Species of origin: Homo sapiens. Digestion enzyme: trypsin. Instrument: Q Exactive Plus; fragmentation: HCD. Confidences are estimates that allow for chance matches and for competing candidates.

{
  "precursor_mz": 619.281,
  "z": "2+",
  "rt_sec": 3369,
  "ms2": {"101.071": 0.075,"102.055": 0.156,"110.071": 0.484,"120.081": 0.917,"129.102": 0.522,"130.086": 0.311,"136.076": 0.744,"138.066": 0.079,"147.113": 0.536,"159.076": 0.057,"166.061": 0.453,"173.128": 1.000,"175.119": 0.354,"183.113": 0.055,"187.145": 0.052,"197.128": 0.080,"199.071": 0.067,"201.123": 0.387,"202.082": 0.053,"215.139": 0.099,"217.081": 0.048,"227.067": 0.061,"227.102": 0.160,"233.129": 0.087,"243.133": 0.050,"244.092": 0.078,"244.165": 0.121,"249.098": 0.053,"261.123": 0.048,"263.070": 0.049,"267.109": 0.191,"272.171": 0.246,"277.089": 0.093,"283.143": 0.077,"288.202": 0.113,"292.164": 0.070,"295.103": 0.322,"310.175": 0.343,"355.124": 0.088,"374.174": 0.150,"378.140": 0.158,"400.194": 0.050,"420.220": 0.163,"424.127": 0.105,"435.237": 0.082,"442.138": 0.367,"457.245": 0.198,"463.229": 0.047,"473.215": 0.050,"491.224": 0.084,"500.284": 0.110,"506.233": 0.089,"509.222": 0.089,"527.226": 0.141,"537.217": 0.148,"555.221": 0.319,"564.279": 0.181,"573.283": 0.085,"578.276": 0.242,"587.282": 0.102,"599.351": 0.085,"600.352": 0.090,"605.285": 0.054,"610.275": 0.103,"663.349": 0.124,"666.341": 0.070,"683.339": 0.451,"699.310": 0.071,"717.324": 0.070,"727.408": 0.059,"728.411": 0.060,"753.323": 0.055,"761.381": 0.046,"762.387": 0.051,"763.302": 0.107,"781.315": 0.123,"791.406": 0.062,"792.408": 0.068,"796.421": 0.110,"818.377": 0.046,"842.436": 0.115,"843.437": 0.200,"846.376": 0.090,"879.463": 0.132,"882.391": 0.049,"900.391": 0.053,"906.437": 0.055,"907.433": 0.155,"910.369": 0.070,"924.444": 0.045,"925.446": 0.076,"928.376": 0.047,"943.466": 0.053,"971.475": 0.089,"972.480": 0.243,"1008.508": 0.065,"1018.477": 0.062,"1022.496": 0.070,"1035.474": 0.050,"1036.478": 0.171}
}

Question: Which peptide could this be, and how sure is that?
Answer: (+27.99)-HEM(+15.99)LPEFYK (0.90)

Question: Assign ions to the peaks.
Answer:
m/z 102.055: imm(E)
m/z 110.071: imm(H)
m/z 120.081: imm(F)
m/z 129.102: y1-H2O
m/z 130.086: y1-NH3
m/z 136.076: imm(Y)
m/z 138.066: a1
m/z 147.113: y1
m/z 166.061: b1
m/z 227.102: int PE
m/z 267.109: a2
m/z 277.089: b2-H2O
m/z 292.164: y2-H2O
m/z 295.103: b2
m/z 310.175: y2
m/z 378.140: b3-CH4SO
m/z 424.127: b3-H2O
m/z 442.138: b3
m/z 457.245: y3
m/z 463.229: y7-H2O++
m/z 491.224: b4-CH4SO
m/z 527.226: a4
m/z 537.217: b4-H2O
m/z 555.221: b4
m/z 587.282: prec-CH4SO++
m/z 610.275: prec-H2O++
m/z 683.339: y5
m/z 753.323: a6
m/z 763.302: b6-H2O
m/z 781.315: b6
m/z 796.421: y6
m/z 879.463: y7-CH4SO
m/z 900.391: a7
m/z 910.369: b7-H2O
m/z 925.446: y7-H2O
m/z 928.376: b7
m/z 943.466: y7
m/z 1008.508: y8-CH4SO

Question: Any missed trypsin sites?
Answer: Count: 0.

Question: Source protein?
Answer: Cullin-associated NEDD8-dissociated protein 1 (CAND1, Q86VP6), residues 365 to 373.

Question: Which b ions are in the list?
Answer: b1, b2, b3, b4, b6 and b7.

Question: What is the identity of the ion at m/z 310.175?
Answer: m/z 310.175 corresponds to y2, i.e. the last 2 residues (YK), charge 1+.